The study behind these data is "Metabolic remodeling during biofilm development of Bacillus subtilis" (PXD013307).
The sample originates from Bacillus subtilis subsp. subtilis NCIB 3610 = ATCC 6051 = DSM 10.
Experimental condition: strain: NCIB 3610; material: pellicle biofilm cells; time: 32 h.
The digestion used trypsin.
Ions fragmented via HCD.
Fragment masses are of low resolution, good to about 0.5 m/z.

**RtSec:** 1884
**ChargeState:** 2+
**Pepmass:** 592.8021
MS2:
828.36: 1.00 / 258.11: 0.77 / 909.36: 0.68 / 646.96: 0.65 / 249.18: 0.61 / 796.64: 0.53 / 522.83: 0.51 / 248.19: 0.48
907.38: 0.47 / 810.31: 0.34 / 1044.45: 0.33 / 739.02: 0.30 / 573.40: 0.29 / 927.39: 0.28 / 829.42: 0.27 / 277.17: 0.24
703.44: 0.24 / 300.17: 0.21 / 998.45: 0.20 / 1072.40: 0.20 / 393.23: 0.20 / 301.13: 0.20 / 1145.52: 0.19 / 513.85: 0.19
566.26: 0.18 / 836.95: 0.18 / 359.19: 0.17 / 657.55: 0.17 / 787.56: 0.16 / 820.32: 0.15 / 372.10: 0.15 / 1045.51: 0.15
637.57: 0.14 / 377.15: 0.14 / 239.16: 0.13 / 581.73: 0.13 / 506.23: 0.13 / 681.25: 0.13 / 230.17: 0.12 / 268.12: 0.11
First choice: GEAVGNTYFVK (prob. 99%)
Modified residues: none
Theoretical neutral mass: 1183.5873 Da
Mass error: +1.9 ppm
Intensity explained: 25%
Bonds covered: 4 of 10
Measured neutral mass: 1183.590 Da
Order not fixed by the main ion series: G1-E2, G5-Y8, F9-K11
Explained peaks:
* 393.23 = y3
* 828.36 = y7
* 927.39 = y8
* 998.45 = y9
* 258.11 = b3
* 377.15 = y6-H2O(2+)
* 230.17 = a3
* 829.42 = y7+i